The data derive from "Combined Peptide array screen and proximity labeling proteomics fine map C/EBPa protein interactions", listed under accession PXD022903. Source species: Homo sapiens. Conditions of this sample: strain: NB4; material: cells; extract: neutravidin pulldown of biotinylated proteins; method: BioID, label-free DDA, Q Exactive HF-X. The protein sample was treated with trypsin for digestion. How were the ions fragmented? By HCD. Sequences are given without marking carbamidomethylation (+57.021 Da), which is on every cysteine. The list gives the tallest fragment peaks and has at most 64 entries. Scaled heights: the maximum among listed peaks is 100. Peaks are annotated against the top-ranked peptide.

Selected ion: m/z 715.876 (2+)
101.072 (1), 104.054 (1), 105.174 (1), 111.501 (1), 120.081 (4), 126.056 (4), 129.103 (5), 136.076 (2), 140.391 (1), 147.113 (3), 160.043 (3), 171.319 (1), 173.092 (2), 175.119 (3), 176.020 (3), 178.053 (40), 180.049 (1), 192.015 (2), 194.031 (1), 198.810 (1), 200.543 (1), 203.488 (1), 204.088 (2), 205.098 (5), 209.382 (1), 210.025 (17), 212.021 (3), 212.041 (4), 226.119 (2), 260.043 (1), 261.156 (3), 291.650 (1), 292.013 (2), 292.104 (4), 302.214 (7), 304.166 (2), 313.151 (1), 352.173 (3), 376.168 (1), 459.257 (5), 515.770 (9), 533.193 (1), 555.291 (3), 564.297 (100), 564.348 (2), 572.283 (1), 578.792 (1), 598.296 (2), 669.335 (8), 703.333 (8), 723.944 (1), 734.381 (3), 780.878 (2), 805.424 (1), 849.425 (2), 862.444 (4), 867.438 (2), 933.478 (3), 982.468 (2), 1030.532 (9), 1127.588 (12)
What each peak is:
147.11 y1
261.16 y2
459.26 y4
734.38 y7
805.42 y8
862.44 y9
933.48 y10
1030.53 y11
515.77 y11(2+)
1127.59 y12
564.30 y12(2+)
205.10 b2
304.17 b3
129.10 y1-H2O
555.29 y12-H2O(2+)
226.12 internal-PAG
313.15 internal-PTN
120.08 immonium F
Candidate: FGVPPAGAGFAPTNK
Confidence in the match: 0.99
Modified residues: none
Formula: C67H99N17O18
Calculated monoisotopic mass: 1429.7354 Da
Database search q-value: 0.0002
From protein: Zinc finger protein 516 (ZNF516, Q92618)
Stretches of unproven order: F1-G2, G9-A11, P12-T13